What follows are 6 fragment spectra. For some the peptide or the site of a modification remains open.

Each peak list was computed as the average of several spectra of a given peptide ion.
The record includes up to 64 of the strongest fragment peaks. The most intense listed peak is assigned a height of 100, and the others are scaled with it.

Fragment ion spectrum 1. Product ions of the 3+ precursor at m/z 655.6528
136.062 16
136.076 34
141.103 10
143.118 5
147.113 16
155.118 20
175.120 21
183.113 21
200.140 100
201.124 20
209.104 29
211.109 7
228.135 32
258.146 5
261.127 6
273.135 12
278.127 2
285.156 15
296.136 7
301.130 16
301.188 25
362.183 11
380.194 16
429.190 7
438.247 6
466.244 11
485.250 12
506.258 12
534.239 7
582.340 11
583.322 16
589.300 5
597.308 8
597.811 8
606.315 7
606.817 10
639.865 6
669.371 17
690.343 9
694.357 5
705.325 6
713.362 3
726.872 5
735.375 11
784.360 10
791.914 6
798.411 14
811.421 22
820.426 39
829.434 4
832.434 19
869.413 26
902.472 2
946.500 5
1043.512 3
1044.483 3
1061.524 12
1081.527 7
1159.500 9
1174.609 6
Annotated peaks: y1 (175.120) | internal-IS-18 (183.113) | a2 (200.140) | internal-IS (201.124) | internal-AH (209.104) | b2-17 (211.109) | b2 (228.135) | internal-GIS (258.146) | internal-SAH-18 (278.127) | b3 (285.156) | internal-SAH (296.136) | y4 (506.258) | y6-98 (690.343) | y12(2+) (705.325) | y14-98(2+) (735.375) | y14(2+) (784.360) | y15-98(2+) (791.914) | y16-98(2+) (820.426) | y16(2+) (869.413) | y9-98 (946.500) | y9 (1044.483) | y10-98 (1061.524) | y10 (1159.500) | y11-98 (1174.609)
Peptide call: NIGISAHIDAGKTT[+79.9663]TTER
Chance of being right: 50%
Alternatives: NIGISAHIDAGKT[+79.9663]TTTER [50%]

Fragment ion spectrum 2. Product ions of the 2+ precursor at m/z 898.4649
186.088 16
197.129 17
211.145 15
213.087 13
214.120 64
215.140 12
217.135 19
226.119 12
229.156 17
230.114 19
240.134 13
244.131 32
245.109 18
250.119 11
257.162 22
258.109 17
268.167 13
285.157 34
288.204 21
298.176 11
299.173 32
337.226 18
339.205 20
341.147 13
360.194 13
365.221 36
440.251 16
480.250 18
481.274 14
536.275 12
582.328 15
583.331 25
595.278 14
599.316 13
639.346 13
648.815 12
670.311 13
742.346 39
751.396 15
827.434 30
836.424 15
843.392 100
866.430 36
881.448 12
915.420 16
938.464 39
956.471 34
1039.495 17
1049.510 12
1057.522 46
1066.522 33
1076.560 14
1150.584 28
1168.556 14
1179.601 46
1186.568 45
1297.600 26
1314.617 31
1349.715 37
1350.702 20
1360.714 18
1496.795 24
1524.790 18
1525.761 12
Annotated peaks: y2 (288.204) | b6-18 (599.316) | y7 (881.448) | y8 (938.464) | y9-17 (1049.510) | y9 (1066.522) | y10 (1179.601) | y12 (1349.715) | y12 isotope (1350.702) | y13 (1496.795)
Peptide call: N[+0.9840]ALFGIIQGSVYEDLR
Chance of being right: 90%
Alternatives: -
Share of listed intensity explained: 17%

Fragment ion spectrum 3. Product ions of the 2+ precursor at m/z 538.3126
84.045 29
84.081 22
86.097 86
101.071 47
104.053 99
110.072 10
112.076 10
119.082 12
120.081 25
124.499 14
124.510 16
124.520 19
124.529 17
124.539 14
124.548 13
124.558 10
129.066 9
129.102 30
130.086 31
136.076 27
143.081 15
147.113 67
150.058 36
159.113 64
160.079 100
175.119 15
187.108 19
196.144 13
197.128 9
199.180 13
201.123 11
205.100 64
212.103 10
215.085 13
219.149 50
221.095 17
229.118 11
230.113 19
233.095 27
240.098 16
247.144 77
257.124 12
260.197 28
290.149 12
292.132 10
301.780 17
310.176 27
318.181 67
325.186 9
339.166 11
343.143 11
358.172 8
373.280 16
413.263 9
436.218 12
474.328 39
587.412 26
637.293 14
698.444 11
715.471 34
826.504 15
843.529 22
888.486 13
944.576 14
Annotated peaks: imm Q-17 (84.045) | imm K-17 (84.081) | imm L/I (86.097) | imm Q (101.071) | imm M (104.053) | y1-18 (129.102) | y1-17 (130.086) | y1 (147.113) | a2 (205.100) | b2-18 (215.085) | b2 (233.095) | y2 (260.197) | b3-18 (343.143) | internal-TQQ (358.172) | y3 (373.280) | y7-18(2+) (413.263) | y4 (474.328) | y5 (587.412) | y6-17 (698.444) | y6 (715.471) | y7-17 (826.504) | y7 (843.529) | y8 (944.576)
Peptide call: MTQQITLIK
Chance of being right: 99%
Alternatives: -
Share of listed intensity explained: 46%

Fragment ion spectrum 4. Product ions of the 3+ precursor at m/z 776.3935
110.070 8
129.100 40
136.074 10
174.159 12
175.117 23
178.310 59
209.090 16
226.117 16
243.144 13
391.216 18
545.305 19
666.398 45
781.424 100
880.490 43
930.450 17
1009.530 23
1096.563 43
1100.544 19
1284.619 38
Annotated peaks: imm H (110.070) | y1 (175.117) | b2-17 (226.117) | b2 (243.144) | y7(2+) (391.216) | y6 (666.398) | y7 (781.424) | y8 (880.490) | b9 (930.450) | y9 (1009.530) | y10 (1096.563) | b11 (1100.544) | y12 (1284.619)
Peptide call: NKADITGETLGMSEVN[+0.9840]GHALIR
Chance of being right: 90%
Alternatives: -
Share of listed intensity explained: 72%

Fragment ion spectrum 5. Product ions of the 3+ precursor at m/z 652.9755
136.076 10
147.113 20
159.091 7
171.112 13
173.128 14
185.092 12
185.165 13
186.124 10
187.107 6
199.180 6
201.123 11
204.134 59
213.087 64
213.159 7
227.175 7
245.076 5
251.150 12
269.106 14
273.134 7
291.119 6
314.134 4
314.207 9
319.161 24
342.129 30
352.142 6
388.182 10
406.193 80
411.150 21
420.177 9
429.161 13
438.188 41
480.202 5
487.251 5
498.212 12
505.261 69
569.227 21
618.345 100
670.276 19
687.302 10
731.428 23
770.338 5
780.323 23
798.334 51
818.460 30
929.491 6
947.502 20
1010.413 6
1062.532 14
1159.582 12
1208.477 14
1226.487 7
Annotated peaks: y1 (147.113) | imm W (159.091) | internal-SI-28 (173.128) | internal-PD-28 (185.092) | internal-LV-28 (185.165) | y2-18 (186.124) | y2-17 (187.107) | internal-IL-28 (199.180) | internal-SI (201.123) | y2 (204.134) | internal-PD (213.087) | internal-LV (213.159) | internal-IL (227.175) | internal-DE (245.076) | internal-HM (269.106) | a2 (273.134) | internal-SIL (314.207) | y3 (319.161) | internal-PDE (342.129) | y4-18 (388.182) | y4 (406.193) | b3-18 (420.177) | internal-PDES (429.161) | b3 (438.188) | y5-18 (487.251) | internal-HMTQ (498.212) | y5 (505.261) | b4 (569.227) | y6 (618.345) | b5 (670.276) | y7 (731.428) | a6 (770.338) | b6-18 (780.323) | b6 (798.334) | y8 (818.460) | y9-18 (929.491) | y9 (947.502) | b8 (1010.413) | y10 (1062.532) | y11 (1159.582) | b10-18 (1208.477) | b10 (1226.487)
Peptide call: NWHMTQPDESILVSDGK
Chance of being right: 99%
Alternatives: -
Share of listed intensity explained: 91%

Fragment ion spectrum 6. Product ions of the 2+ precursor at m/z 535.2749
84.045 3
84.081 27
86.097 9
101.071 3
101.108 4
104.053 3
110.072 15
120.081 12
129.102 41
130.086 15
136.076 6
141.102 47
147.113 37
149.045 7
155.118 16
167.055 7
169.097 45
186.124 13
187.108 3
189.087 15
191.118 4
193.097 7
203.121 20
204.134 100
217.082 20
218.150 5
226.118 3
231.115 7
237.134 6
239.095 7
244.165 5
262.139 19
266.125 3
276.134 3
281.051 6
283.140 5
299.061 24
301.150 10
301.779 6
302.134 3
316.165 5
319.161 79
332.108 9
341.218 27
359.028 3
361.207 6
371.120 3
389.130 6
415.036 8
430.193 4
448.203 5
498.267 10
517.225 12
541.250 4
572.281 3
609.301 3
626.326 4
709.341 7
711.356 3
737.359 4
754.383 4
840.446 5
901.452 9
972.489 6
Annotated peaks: imm Q-17 (84.045) | imm K-17 (84.081) | imm Q (101.071) | imm K (101.108) | imm H (110.072) | imm F (120.081) | y1-18 (129.102) | y1-17 (130.086) | a2 (141.102) | y1 (147.113) | b2 (169.097) | y2 (262.139) | b3 (316.165) | y3 (361.207) | y4 (498.267) | internal-FQQH (541.250) | b5 (572.281) | y5-17 (609.301) | y5 (626.326) | b6 (709.341) | y6-17 (737.359) | y6 (754.383) | y7 (901.452) | y8 (972.489)
Peptide call: PAFQQHVDK
Chance of being right: 99%
Alternatives: -
Share of listed intensity explained: 41%

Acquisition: Taxonomy: Escherichia coli. The technique used to fragment the peptides was HCD.